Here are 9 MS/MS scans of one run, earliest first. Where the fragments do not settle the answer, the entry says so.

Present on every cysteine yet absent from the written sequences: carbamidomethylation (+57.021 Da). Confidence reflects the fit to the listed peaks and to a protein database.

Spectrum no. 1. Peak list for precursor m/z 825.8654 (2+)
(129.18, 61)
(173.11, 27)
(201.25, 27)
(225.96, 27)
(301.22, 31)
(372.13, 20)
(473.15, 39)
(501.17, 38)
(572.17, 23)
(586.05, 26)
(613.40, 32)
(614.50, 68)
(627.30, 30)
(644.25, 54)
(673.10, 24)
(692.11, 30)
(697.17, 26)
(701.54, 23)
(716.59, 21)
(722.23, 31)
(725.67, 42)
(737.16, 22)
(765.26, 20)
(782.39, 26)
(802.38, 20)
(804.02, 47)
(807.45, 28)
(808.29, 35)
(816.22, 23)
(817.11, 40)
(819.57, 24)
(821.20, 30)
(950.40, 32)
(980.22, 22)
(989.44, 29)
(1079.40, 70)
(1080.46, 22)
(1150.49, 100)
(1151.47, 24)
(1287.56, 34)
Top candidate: TVYHAEEVQCDGRS
Chance of being right: 0.99
Formula: C67H103N21O26S
Explained intensity: 46%
Peptide ends: one end was not made by the enzyme
Ions assigned:
- 722.23: y6
- 821.20: y7
- 950.40: y8
- 1079.40: y9
- 1150.49: y10
- 1287.56: y11
- 644.25: y11²⁺
- 725.67: y12²⁺
- 201.25: b2
- 501.17: b4
- 572.17: b5
- 173.11: a2
- 802.38: a7
- 817.11: prec-H2O²⁺
- 1080.46: y9 isotope
- 1151.47: y10 isotope

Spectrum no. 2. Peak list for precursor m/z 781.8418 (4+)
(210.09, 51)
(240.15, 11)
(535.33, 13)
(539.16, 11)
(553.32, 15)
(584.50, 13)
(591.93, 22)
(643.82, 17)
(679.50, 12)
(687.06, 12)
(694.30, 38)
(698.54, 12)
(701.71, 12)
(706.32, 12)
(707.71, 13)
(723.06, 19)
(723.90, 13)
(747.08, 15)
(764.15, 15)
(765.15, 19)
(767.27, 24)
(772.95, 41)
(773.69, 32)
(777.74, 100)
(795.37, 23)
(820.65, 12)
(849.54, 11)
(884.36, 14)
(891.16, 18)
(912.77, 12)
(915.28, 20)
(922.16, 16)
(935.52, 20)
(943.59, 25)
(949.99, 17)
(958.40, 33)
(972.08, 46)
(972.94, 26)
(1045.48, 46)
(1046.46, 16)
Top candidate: unidentified

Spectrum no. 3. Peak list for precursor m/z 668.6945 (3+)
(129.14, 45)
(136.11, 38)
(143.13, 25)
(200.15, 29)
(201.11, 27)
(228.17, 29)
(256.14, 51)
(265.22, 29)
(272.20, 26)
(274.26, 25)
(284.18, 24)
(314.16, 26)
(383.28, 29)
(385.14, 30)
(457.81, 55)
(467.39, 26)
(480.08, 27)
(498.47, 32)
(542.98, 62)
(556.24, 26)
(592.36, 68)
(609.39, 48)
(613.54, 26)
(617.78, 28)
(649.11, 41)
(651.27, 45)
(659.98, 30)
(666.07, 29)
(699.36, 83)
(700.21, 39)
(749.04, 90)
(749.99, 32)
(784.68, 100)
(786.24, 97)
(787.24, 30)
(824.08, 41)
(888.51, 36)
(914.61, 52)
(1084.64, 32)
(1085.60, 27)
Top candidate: GSEYAVTLVAVKGNQQSPR
Chance of being right: 0.90
Formula: C86H142N26O29
Explained intensity: 54%
Peptide ends: one end was not made by the enzyme
Ions assigned:
- 272.20: y2
- 786.24: y7
- 914.61: y8
- 457.81: y8²⁺
- 1084.64: y10
- 542.98: y10²⁺
- 592.36: y11²⁺
- 649.11: y12²⁺
- 699.36: y13²⁺
- 749.04: y14²⁺
- 784.68: y15²⁺
- 274.26: b3
- 256.14: b3-H2O
- 136.11: imm Y
- 787.24: y7 isotope
- 1085.60: y10 isotope

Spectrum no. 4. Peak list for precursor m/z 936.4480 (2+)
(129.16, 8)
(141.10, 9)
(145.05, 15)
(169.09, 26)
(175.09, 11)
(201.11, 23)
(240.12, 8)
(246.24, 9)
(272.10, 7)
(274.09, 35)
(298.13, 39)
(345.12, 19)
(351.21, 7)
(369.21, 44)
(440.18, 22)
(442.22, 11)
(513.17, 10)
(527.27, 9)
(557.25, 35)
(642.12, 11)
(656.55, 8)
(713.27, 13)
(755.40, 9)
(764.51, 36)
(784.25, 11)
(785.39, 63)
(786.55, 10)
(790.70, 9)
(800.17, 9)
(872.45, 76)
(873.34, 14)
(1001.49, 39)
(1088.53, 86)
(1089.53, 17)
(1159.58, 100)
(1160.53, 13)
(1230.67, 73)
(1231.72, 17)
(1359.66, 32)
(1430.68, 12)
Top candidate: SGEAPAEAASESPMPTLAR
Chance of being right: 0.99
Formula: C77H126N22O30S
Explained intensity: 78%
Peptide ends: one end was not made by the enzyme
Ions assigned:
- 175.09: y1
- 246.24: y2
- 557.25: y5
- 785.39: y7
- 872.45: y8
- 1001.49: y9
- 1088.53: y10
- 1159.58: y11
- 1230.67: y12
- 1359.66: y13
- 1430.68: y14
- 764.51: y15²⁺
- 800.17: y16²⁺
- 145.05: b2
- 274.09: b3
- 345.12: b4
- 442.22: b5
- 513.17: b6
- 642.12: b7
- 713.27: b8
- 784.25: b9
- 755.40: y15-H2O²⁺
- 786.55: y7 isotope
- 873.34: y8 isotope
- 1089.53: y10 isotope
- 1160.53: y11 isotope
- 1231.72: y12 isotope

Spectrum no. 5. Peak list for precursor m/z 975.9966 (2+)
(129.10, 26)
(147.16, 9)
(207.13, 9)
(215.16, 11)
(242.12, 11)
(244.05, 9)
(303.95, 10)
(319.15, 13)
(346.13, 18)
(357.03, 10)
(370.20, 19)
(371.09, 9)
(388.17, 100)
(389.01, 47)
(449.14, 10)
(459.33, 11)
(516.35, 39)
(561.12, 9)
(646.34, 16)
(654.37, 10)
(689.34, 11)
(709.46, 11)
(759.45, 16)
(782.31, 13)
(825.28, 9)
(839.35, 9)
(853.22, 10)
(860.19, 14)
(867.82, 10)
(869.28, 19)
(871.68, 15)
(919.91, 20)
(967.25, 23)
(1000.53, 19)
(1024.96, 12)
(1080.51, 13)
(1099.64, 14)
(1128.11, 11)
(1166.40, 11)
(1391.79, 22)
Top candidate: LTCGKEYVEILEGAPGSK
Chance of being right: 0.99
Formula: C85H139N21O29S
Explained intensity: 50%
Peptide ends: one end was not made by the enzyme
Ions assigned:
- 147.16: y1
- 388.17: y4
- 459.33: y5
- 516.35: y6
- 1000.53: y10
- 1099.64: y11
- 1391.79: y13
- 869.28: y16²⁺
- 215.16: b2
- 689.34: b6
- 1080.51: b9
- 129.10: y1-H2O
- 370.20: y4-H2O
- 967.25: prec-H2O²⁺

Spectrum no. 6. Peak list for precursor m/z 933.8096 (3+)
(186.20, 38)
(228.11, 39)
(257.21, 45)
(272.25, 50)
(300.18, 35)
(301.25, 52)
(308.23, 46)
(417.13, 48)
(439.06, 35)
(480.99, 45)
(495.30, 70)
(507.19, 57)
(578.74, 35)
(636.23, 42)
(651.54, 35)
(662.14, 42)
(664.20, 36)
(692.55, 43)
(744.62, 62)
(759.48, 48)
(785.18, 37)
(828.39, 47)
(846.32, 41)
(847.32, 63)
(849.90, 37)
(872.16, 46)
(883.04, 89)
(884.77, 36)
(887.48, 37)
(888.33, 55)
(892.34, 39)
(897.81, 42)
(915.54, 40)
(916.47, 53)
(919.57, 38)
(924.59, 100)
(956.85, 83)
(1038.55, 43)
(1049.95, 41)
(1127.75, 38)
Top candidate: IWLMQSRSLGSDVCSPVAFSAFRGK
Chance of being right: 0.30
Ions assigned:
- 507.19: y4
- 664.20: y12²⁺
- 300.18: b2
- 759.48: b6
- 915.54: b7

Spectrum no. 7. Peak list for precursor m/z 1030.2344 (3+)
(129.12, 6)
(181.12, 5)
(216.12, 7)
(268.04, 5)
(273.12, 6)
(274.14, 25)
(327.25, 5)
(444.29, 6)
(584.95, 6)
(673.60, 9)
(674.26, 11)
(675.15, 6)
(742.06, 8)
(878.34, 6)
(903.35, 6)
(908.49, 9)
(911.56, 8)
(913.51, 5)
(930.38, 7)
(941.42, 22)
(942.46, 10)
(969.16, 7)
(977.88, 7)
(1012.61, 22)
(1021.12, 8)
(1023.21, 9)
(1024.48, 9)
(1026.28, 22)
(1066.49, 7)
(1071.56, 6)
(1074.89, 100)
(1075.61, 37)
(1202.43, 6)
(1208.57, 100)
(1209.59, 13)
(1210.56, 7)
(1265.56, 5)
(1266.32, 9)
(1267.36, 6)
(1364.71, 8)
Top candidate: [Formyl]-MISKADPGIPPPPRAPAPVPPGTVTQVDVR
Chance of being right: 0.30
Ions assigned:
- 274.14: y2
- 1071.56: y10
- 584.95: y11²⁺
- 1364.71: y13
- 1026.28: y20²⁺
- 1074.89: y21²⁺
- 1208.57: y24²⁺
- 1265.56: y25²⁺
- 273.12: b2
- 674.26: b6
- 941.42: b9
- 911.56: b18²⁺
- 673.60: b20³⁺
- 913.51: a9
- 1024.48: prec-H2O³⁺
- 675.15: b6 isotope
- 942.46: b9 isotope

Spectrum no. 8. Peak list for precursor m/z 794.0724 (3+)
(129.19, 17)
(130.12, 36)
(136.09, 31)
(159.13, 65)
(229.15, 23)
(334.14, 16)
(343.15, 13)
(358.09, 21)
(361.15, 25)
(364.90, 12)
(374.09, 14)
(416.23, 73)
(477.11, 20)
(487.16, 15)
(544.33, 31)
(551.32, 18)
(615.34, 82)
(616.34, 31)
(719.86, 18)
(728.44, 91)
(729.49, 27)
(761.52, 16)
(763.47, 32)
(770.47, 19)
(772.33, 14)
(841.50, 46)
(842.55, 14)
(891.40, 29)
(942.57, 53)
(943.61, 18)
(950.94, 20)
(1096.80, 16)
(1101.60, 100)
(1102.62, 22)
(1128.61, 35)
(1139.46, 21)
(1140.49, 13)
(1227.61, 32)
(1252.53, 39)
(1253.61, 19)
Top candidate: STYEGPKTDCIWTILAKPGSR
Chance of being right: 0.99
Formula: C105H166N28O33S
Explained intensity: 68%
Peptide ends: one end was not made by the enzyme
Ions assigned:
- 416.23: y4
- 544.33: y5
- 615.34: y6
- 728.44: y7
- 364.90: y7²⁺
- 841.50: y8
- 942.57: y9
- 1128.61: y10
- 950.94: y17²⁺
- 1096.80: y19²⁺
- 763.47: b7
- 1139.46: b10
- 1252.53: b11
- 719.86: b12²⁺
- 770.47: b13²⁺
- 334.14: b3-H2O
- 761.52: b13-H2O²⁺
- 136.09: imm Y
- 159.13: imm W
- 616.34: y6 isotope
- 729.49: y7 isotope
- 842.55: y8 isotope
- 943.61: y9 isotope
- 1140.49: b10 isotope
- 1253.61: b11 isotope

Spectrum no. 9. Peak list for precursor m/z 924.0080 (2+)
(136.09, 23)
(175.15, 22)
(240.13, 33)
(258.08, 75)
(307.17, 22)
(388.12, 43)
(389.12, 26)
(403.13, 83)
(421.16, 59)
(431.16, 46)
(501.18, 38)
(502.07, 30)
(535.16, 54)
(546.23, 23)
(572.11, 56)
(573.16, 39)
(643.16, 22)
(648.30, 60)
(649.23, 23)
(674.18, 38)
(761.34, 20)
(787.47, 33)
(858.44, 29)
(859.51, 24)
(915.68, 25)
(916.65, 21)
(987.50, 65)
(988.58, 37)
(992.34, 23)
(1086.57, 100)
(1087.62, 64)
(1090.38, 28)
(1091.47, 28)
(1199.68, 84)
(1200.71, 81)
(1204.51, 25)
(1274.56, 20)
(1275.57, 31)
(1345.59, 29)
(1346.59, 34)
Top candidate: [Formyl]-GATYNIIVEALKDQKR
Chance of being right: 0.90
Formula: C81H135N23O26
Explained intensity: 60%
Ions assigned:
- 175.15: y1
- 431.16: y3
- 546.23: y4
- 674.18: y5
- 787.47: y6
- 858.44: y7
- 987.50: y8
- 1086.57: y9
- 1199.68: y10
- 258.08: b3
- 421.16: b4
- 535.16: b5
- 648.30: b6
- 761.34: b7
- 240.13: b3-H2O
- 403.13: b4-H2O
- 136.09: imm Y
- 649.23: b6 isotope
- 988.58: y8 isotope
- 1087.62: y9 isotope

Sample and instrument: The biological source of the sample is Sus scrofa domesticus. The study asks which proteins in seminal plasma extracellular vesicles relate to sperm motility in boars. Eight Duroc boars were split into high and low sperm motility groups (four each), and vesicle proteomes were compared by label-free LC-MS/MS alongside whole-transcriptome sequencing. Conditions of this sample: strain: Duroc; material: seminal plasma extracellular vesicles; method: nano-LC C18, Orbitrap Fusion Lumos, positive mode, data-dependent acquisition. enzyme=trypsin. The experiment used HCD for fragmentation. Fragment tolerance: 0.5 m/z.